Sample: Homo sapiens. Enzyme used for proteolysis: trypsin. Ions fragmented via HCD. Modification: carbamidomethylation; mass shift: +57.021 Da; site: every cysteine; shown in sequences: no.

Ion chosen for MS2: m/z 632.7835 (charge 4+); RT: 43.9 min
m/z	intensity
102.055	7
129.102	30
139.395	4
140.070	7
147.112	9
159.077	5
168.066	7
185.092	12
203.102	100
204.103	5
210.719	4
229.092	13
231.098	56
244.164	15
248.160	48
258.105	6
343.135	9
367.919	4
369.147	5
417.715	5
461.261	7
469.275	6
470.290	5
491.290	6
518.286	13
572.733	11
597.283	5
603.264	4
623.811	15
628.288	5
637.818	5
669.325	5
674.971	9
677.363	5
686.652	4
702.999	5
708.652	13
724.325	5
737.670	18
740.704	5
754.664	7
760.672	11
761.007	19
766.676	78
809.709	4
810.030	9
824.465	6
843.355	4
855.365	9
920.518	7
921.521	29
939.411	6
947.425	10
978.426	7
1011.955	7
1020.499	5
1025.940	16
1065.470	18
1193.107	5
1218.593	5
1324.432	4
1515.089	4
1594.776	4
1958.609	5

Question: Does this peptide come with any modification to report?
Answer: No, none to report.

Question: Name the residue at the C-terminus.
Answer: It is lysine (K).

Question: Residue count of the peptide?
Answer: It contains 23 residues.

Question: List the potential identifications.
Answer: TESSTEGKEQEEKSGEDGEKDTK
ID confidence: 99%

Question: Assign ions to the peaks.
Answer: 102.055 [Imm-E] | 129.102 [y(1)-H2O] | 147.112 [y(1)] | 203.102 [a(2)] | 231.098 [b(2)] | 248.160 [y(2)] | 258.105 [EQ internal] | 491.290 [y(4)] | 597.283 [y(11)^2+] | 628.288 [precursor-H2O^4+] | 674.971 [y(18)^3+] | 708.652 [y(19)^3+] | 737.670 [y(20)^3+] | 766.676 [y(21)^3+] | 947.425 [y(17)^2+] | 978.426 [y(9)] | 1011.955 [y(18)^2+] | 1065.470 [y(10)]

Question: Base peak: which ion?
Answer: The annotation at m/z 203.102 is a(2), which stands for the first 2 residues (TE), charge 1+, minus CO.

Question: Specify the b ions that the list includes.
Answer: b2.

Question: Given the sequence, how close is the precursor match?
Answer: The calculated m/z equals 632.7834; accordingly, the error equals +0.1 ppm.

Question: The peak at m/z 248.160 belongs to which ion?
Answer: The ion at m/z 248.160 is y(2), corresponding to the last 2 residues (TK), charge 1+.